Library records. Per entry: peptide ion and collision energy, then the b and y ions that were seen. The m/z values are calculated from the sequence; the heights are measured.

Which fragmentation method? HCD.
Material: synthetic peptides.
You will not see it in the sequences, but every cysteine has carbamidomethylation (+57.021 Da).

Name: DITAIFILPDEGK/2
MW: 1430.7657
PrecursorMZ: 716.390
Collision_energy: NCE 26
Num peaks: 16
204.134 5 y2
229.118 14 b2
330.166 13 b3
401.203 38 b4
514.287 18 b5
516.292 3 y9²⁺
545.257 57 y5
658.341 39 y6
661.356 14 b6
771.425 32 y7
774.440 13 b7
887.524 4 b8
918.493 100 y8
1031.577 33 y9
1102.614 10 y10
1203.662 16 y11

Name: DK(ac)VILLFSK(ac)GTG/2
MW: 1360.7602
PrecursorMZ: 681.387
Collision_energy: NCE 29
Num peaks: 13
177.087 20 y2
234.108 8 y3
286.140 96 b2
385.208 100 b3
404.214 17 y4
491.246 20 y5
498.292 51 b4
611.376 47 b5
638.314 15 y6
724.460 34 b6
751.398 9 y7
864.483 4 y8
871.529 21 b7

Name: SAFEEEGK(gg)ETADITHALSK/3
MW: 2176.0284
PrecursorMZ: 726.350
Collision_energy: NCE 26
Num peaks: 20
147.113 19 y1
159.076 24 b2
234.145 14 y2
306.145 17 b3
385.232 8 y7²⁺
418.266 9 y4
435.187 12 b4
442.745 7 y8²⁺
478.264 6 y9²⁺
528.788 9 y10²⁺
656.373 29 y6
742.889 50 y13²⁺
807.410 53 y14²⁺
871.931 63 y15²⁺
884.484 28 y8
936.453 95 y16²⁺
955.521 18 y9
1009.987 100 y17²⁺
1056.568 17 y10
1185.611 11 y11

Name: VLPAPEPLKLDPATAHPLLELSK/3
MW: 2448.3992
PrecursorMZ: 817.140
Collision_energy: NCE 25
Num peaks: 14
213.160 4 b2
310.213 1 b3
381.250 2 b4
638.867 8 y12²⁺
799.492 4 y7
816.970 2 y15²⁺
817.482 100 b8
825.964 2 b16²⁺
922.038 2 y17²⁺
1035.086 9 y19²⁺
1070.604 1 y20²⁺
1119.131 12 y21²⁺
1173.688 3 b11
1276.726 1 y12

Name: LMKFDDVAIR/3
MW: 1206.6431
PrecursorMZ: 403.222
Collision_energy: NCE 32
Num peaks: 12
175.119 41 y1
245.132 3 b2
288.203 25 y2
359.240 100 y3
458.309 36 y4
482.267 16 y8²⁺
520.295 4 b4
573.336 29 y5
688.362 34 y6
750.349 15 b6
835.431 98 y7
963.526 5 y8

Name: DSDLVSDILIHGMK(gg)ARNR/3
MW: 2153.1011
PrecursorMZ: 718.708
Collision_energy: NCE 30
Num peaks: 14
203.066 4 b2
318.093 27 b3
431.177 12 b4
473.754 2 y7²⁺
530.246 3 b5
542.283 4 y8²⁺
598.825 4 y9²⁺
655.367 7 y10²⁺
711.909 13 y11²⁺
769.423 13 y12²⁺
812.939 100 y13²⁺
862.473 65 y14²⁺
919.015 13 y15²⁺
976.528 11 y16²⁺

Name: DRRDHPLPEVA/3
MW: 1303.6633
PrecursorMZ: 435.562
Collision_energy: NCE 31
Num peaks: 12
189.123 5 y2
272.135 2 b2
340.665 3 b5²⁺
389.191 2 b6²⁺
428.236 2 b3
445.733 34 b7²⁺
494.260 4 b8²⁺
543.263 6 b4
558.781 100 b9²⁺
595.325 1 y10²⁺
608.315 6 b10²⁺
680.322 1 b5

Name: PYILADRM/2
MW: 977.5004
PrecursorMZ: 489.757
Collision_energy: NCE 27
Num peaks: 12
150.058 1 y1
261.123 66 b2
306.159 7 y2
374.207 24 b3
415.232 2 b7²⁺
421.186 6 y3
487.292 4 b4
492.223 32 y4
558.329 1 b5
605.308 72 y5
718.392 100 y6
881.455 41 y7

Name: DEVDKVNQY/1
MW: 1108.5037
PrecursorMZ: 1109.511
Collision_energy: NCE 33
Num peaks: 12
245.077 75 b2
310.140 5 y2
344.145 24 b3
424.183 9 y3
459.172 35 b4
587.267 24 b5
651.346 17 y5
686.336 100 b6
766.373 13 y6
800.378 28 b7
865.441 5 y7
928.437 16 b8

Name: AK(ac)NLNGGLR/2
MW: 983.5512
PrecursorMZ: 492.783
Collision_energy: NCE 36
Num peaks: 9
175.119 16 y1
242.150 29 b2
345.224 2 y3
356.193 11 b3
402.246 16 y4
469.277 1 b4
516.289 30 y5
629.373 25 y6
743.416 100 y7

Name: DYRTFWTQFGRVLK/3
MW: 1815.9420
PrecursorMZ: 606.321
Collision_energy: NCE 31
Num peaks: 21
147.113 33 y1
260.197 6 y2
360.232 14 y6²⁺
424.261 11 y7²⁺
435.199 31 b3
474.785 24 y8²⁺
485.725 13 b7²⁺
536.246 8 b4
567.825 7 y9²⁺
572.388 44 y5
683.315 56 b5
719.456 100 y6
729.849 13 b11²⁺
769.933 6 y12²⁺
779.383 22 b12²⁺
835.926 52 b13²⁺
847.515 43 y7
869.394 40 b6
948.562 22 y8
970.442 17 b7
1098.500 14 b8

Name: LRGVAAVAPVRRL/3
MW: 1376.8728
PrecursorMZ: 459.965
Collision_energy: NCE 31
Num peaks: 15
132.102 33 y1
270.192 11 b2
320.716 11 y5²⁺
334.216 6 b7²⁺
356.235 11 y6²⁺
441.288 11 y8²⁺
476.806 17 y9²⁺
497.319 11 b5
526.340 11 y10²⁺
554.851 100 y11²⁺
568.357 67 b6
640.425 11 y5
667.425 44 b7
711.462 6 y6
738.462 17 b8